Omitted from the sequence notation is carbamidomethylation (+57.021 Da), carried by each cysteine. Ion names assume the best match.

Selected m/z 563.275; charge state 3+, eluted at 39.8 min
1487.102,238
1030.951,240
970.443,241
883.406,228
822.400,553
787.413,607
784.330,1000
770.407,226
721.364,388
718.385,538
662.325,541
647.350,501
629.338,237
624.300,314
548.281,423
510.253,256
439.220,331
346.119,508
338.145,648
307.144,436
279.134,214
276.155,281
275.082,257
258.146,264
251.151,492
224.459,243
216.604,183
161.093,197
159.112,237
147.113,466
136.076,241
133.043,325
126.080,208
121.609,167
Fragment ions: 147.113 y1+, 276.155 y2+, 439.220 y3+, 510.253 y4+, 624.300 y5+, 784.330 y6+, 883.406 y7+, 970.443 y8+, 338.145 b3+, 548.281 b5+, 647.350 b6+, 718.385 b7+, 258.146 y2-H2O+, 629.338 b6-H2O+, 787.413 b8-H2O+, 275.082 CN internal, 346.119 CNA internal, 133.043 imm. C(cam), 136.076 imm. Y
Call: EAHPLVASVCNAYEK (prob. 0.99)
Molecular formula: C73H114N20O24S
Bonds covered: 11 of 14
Protein match: Perilipin-1 (PLIN1, O60240)
Position in protein: 46-60
Organism: Homo sapiens

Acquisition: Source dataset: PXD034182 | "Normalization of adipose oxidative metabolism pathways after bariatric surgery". Species of origin: Homo sapiens. Experimental condition: material: subcutaneous abdominal adipose tissue; clinical group: morbid obesity; time: baseline (at surgery). The protein sample was treated with trypsin for digestion. Which instrument and fragmentation? Q Exactive HF and HCD.